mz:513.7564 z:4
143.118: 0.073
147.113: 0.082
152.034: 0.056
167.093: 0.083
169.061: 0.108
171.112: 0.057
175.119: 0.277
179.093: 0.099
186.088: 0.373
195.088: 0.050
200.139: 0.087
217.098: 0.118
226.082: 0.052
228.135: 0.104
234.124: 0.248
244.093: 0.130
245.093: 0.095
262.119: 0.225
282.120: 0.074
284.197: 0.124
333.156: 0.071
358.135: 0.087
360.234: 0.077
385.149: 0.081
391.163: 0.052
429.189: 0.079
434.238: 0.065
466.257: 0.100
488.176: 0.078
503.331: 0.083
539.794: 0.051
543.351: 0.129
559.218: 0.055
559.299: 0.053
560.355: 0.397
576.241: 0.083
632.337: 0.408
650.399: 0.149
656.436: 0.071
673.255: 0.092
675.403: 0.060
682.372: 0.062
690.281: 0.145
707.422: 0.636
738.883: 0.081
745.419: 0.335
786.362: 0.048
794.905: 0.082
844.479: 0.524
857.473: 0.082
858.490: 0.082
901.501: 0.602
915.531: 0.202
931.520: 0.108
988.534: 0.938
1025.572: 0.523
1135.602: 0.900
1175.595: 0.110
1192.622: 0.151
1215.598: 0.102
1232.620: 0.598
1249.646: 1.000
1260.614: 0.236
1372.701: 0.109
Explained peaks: 175.119 y1; 360.234 y2; 560.355 y4; 707.422 y5; 844.479 y6; 901.501 y7; 988.534 y8; 1135.602 y9; 1249.646 y10; 738.883 y12++; 186.088 b2; 333.156 b3; 576.241 b5; 690.281 b6; 559.299 y9-H2O++; 1232.620 y10-NH3; 794.905 y13-NH3++; 169.061 b2-NH3; 429.189 b4-H2O; 559.218 b5-NH3; 673.255 b6-NH3; 167.093 int GH-CO; 195.088 int GH; 200.139 int NI-CO; 226.082 int NE-H2O; 228.135 int NI; 234.124 int NF-CO; 244.093 int NE; 262.119 int NF; 282.120 int SGH; 358.135 int NEN; 391.163 int FNE
Candidates:
* ANFNENINFSGHFSLK[+57.0215]R: tentative
* ANFNENINFSGH[+57.0215]FSLKR: speculative
Precursor neutral mass: 2050.996 Da

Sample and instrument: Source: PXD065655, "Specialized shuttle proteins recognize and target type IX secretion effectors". Taxon: Flavobacterium johnsoniae. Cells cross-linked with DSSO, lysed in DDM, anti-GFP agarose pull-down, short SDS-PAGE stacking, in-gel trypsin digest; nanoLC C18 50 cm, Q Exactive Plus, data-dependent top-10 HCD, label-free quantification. Sample details: strain: CJ1827 (streptomycin-resistant derivative of ATCC 17061); material: cell lysate; medium: Casitone Yeast Extract (CYE); extract: anti-GFP co-immunoprecipitation after DSSO cross-linking. Peptides were produced with trypsin as the protease. Run on Q Exactive Plus. Processing: isotope clusters collapsed and converted to charge 1; other peaks left as measured.